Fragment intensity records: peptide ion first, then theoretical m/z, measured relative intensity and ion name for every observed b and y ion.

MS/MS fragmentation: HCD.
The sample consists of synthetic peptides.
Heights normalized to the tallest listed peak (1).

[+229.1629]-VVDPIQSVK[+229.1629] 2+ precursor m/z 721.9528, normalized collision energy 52
329.24 1.00 "b(1)" / 376.28 0.37 "y(1)" / 428.31 0.25 "b(2)" / 475.34 0.10 "y(2)"
543.33 0.64 "b(3)" / 562.38 0.11 "y(3)" / 640.39 0.06 "b(4)" / 690.43 0.05 "y(4)"
753.47 0.02 "b(5)" / 900.57 0.03 "y(6)"

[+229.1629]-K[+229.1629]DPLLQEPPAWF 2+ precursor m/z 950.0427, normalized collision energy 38
166.09 0.01 "y(1)" / 352.17 0.22 "y(2)" / 423.20 0.02 "y(3)" / 520.26 0.16 "y(4)"
577.37 0.52 "b(6) 2+" / 587.43 0.26 "b(1)" / 617.31 0.75 "y(5)" / 641.89 0.50 "b(7) 2+"
690.42 0.40 "b(8) 2+" / 702.46 1.00 "b(2)" / 738.94 0.02 "b(9) 2+" / 774.46 0.02 "b(10) 2+"
799.51 0.03 "b(3)" / 912.59 0.20 "b(4)" / 1025.68 0.21 "b(5)" / 1153.73 0.21 "b(6)"
1282.78 0.20 "b(7)"

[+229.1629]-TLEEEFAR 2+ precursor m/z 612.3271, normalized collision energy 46
175.12 1.00 "y(1)" / 246.16 0.14 "y(2)" / 331.22 0.43 "b(1)" / 393.22 0.29 "y(3)"
444.30 0.33 "b(2)" / 522.27 0.20 "y(4)" / 573.34 0.64 "b(3)" / 651.31 0.17 "y(5)"
702.39 0.62 "b(4)" / 780.35 0.08 "y(6)" / 831.43 0.34 "b(5)" / 893.44 0.08 "y(7)"

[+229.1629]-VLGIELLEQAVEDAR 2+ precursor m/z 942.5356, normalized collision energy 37
175.12 0.17 "y(1)" / 246.16 1.00 "y(2)" / 329.24 0.55 "b(1)" / 361.18 0.11 "y(3)"
442.32 0.25 "b(2)" / 490.23 0.03 "y(4)" / 499.34 0.30 "b(3)" / 589.29 0.03 "y(5)"
612.43 0.17 "b(4)" / 660.33 0.05 "y(6)" / 741.47 0.33 "b(5)" / 788.39 0.12 "y(7)"
854.55 0.25 "b(6)" / 917.43 0.07 "y(8)" / 967.64 0.14 "b(7)" / 1030.52 0.08 "y(9)"
1096.68 0.12 "b(8)" / 1143.60 0.11 "y(10)" / 1224.74 0.06 "b(9)" / 1272.64 0.12 "y(11)"
1295.78 0.04 "b(10)" / 1385.73 0.04 "y(12)" / 1394.85 0.02 "b(11)" / 1442.75 0.18 "y(13)"
1523.89 0.01 "b(12)" / 1555.83 0.22 "y(14)" / 1638.92 0.05 "b(13)"

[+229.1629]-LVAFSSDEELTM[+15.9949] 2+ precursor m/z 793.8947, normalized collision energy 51
166.05 0.56 "y(1)" / 267.10 0.23 "y(2)" / 343.25 1.00 "b(1)" / 442.32 0.85 "b(2)"
513.36 0.85 "b(3)" / 660.43 0.26 "b(4)" / 747.46 0.09 "b(5)" / 834.49 0.02 "b(6)"
949.52 0.15 "b(7)" / 1078.56 0.02 "b(8)"

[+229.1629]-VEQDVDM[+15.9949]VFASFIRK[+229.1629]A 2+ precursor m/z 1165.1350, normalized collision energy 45
329.24 0.86 "b(1)" / 447.31 0.37 "y(2)" / 458.28 0.70 "b(2)" / 586.34 0.17 "b(3)"
603.41 0.10 "y(3)" / 701.37 1.00 "b(4)" / 716.50 0.10 "y(4)" / 800.44 0.10 "b(5)"
863.57 0.16 "y(5)" / 915.46 0.41 "b(6)" / 950.60 0.08 "y(6)" / 1021.64 0.08 "y(7)"
1168.70 0.05 "y(8)" / 1267.77 0.07 "y(9)"

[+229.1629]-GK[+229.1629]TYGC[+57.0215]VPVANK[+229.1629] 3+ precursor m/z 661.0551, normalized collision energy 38
287.19 0.01 "b(1)" / 322.73 0.02 "b(2) 2+" / 373.25 0.05 "b(3) 2+" / 376.28 0.22 "y(1)"
379.24 0.12 "y(5) 2+" / 454.78 0.09 "b(4) 2+" / 483.29 0.13 "b(5) 2+" / 490.32 0.28 "y(2)"
561.36 0.65 "y(3)" / 563.31 1.00 "b(6) 2+" / 612.84 0.41 "b(7) 2+" / 644.45 0.03 "b(2)"
660.42 0.20 "y(4)" / 710.90 0.05 "b(9) 2+" / 745.50 0.02 "b(3)" / 746.42 0.01 "b(10) 2+"
757.48 0.92 "y(5)" / 847.99 0.01 "y(11) 2+" / 856.55 0.04 "y(6)" / 908.56 0.03 "b(4)"
965.58 0.04 "b(5)" / 1016.58 0.02 "y(7)" / 1073.60 0.03 "y(8)" / 1125.61 0.11 "b(6)"
1224.68 0.06 "b(7)"

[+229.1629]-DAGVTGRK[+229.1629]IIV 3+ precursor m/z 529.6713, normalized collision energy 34
118.09 0.05 "y(1)" / 231.17 0.15 "y(2)" / 345.20 0.50 "b(1)" / 416.23 0.13 "b(2)"
429.31 0.03 "y(5) 2+" / 443.75 0.20 "b(7) 2+" / 457.82 0.07 "y(6) 2+" / 473.26 0.42 "b(3)"
508.34 0.06 "y(7) 2+" / 557.88 0.04 "y(8) 2+" / 572.32 0.57 "b(4)" / 586.39 0.17 "y(9) 2+"
621.91 1.00 "y(10) 2+" / 673.37 0.09 "b(5)" / 678.92 0.05 "b(9) 2+" / 701.51 0.12 "y(4)"
730.39 0.07 "b(6)" / 886.49 0.03 "b(7)"

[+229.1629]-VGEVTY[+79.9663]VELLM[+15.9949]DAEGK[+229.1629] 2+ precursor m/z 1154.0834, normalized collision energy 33
329.24 0.57 "b(1)" / 376.28 0.33 "y(1)" / 386.26 0.14 "b(2)" / 433.30 0.75 "y(2)"
515.30 0.72 "b(3)" / 562.34 0.23 "y(3)" / 614.37 0.54 "b(4)" / 633.38 1.00 "y(4)"
715.42 0.25 "b(5)" / 748.40 0.25 "y(5)" / 895.44 0.14 "y(6)" / 958.45 0.20 "b(6)"
1008.52 0.12 "y(7)" / 1057.52 0.25 "b(7)" / 1121.61 0.36 "y(8)" / 1186.56 0.33 "b(8)"
1250.65 0.10 "y(9)" / 1299.64 0.23 "b(9)" / 1349.72 0.06 "y(10)" / 1412.73 0.18 "b(10)"
1559.76 0.03 "b(11)" / 1592.75 0.03 "y(11)" / 1674.79 0.09 "b(12)" / 1693.80 0.06 "y(12)"
1745.83 0.02 "b(13)" / 1792.86 0.04 "y(13)" / 1874.87 0.03 "b(14)" / 1978.93 0.03 "y(15)"

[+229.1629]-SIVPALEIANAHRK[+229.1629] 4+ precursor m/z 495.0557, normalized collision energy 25
335.22 0.02 "y(3) 2+" / 346.88 0.03 "y(7) 3+" / 370.74 0.02 "y(4) 2+" / 389.90 0.04 "y(8) 3+"
427.59 0.17 "y(9) 3+" / 427.76 0.09 "y(5) 2+" / 430.29 0.22 "b(2)" / 463.28 0.45 "y(6) 2+"
483.62 0.66 "y(11) 3+" / 519.82 0.69 "y(7) 2+" / 529.35 0.70 "b(3)" / 584.34 1.00 "y(8) 2+"
640.89 0.49 "y(9) 2+" / 676.40 0.23 "y(10) 2+" / 697.44 0.55 "b(5)" / 724.93 0.27 "y(11) 2+"
810.53 0.10 "b(6)" / 939.57 0.08 "b(7)"

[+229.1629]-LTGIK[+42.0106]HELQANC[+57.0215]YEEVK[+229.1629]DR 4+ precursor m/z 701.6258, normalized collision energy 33
175.12 0.29 "y(1)" / 290.15 0.02 "y(2)" / 343.25 0.05 "b(1)" / 373.74 0.06 "y(4) 2+"
392.76 0.08 "b(5) 2+" / 438.26 0.09 "y(5) 2+" / 444.30 0.03 "b(2)" / 461.29 0.52 "b(6) 2+"
501.32 0.11 "b(3)" / 502.78 0.02 "y(6) 2+" / 525.81 1.00 "b(7) 2+" / 582.35 0.30 "b(8) 2+"
584.31 0.03 "y(7) 2+" / 614.41 0.27 "b(4)" / 646.38 0.20 "b(9) 2+" / 664.33 0.06 "y(8) 2+"
674.00 0.22 "y(14) 3+" / 681.90 0.07 "b(10) 2+" / 721.35 0.17 "y(9) 2+" / 730.70 0.06 "y(15) 3+"
738.92 0.02 "b(11) 2+" / 746.47 0.02 "y(4)" / 756.87 0.35 "y(10) 2+" / 784.51 0.50 "b(5)"
818.94 0.01 "b(12) 2+" / 820.90 0.38 "y(11) 2+" / 821.08 0.02 "y(18) 3+" / 875.51 0.02 "y(5)"
877.13 0.06 "b(18) 3+" / 877.44 0.62 "y(12) 2+" / 921.57 0.03 "b(6)" / 941.96 0.32 "y(13) 2+"
964.99 0.02 "b(14) 2+" / 1004.56 0.01 "y(6)" / 1010.49 0.13 "y(14) 2+" / 1167.62 0.01 "y(7)"
1512.73 0.02 "y(10)"

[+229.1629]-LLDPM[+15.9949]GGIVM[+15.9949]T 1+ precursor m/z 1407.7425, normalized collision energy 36
267.10 0.01 "y(2)" / 343.25 0.21 "b(1)" / 456.34 0.14 "b(2)" / 571.37 1.00 "b(3)"
668.42 0.04 "b(4)" / 929.50 0.03 "b(7)" / 1042.58 0.02 "b(8)"

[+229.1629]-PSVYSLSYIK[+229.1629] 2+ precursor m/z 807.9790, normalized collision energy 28
376.28 1.00 "y(1)" / 414.26 0.27 "b(2)" / 489.36 0.37 "y(2)" / 513.32 0.69 "b(3)"
652.42 0.22 "y(3)" / 676.39 0.38 "b(4)" / 739.46 0.51 "y(4)" / 763.42 0.25 "b(5)"
852.54 0.20 "y(5)" / 876.50 0.26 "b(6)" / 939.57 0.36 "y(6)" / 963.53 0.19 "b(7)"
1102.63 0.39 "y(7)" / 1126.60 0.16 "b(8)" / 1201.70 0.08 "y(8)" / 1239.68 0.23 "b(9)"
1288.73 0.06 "y(9)"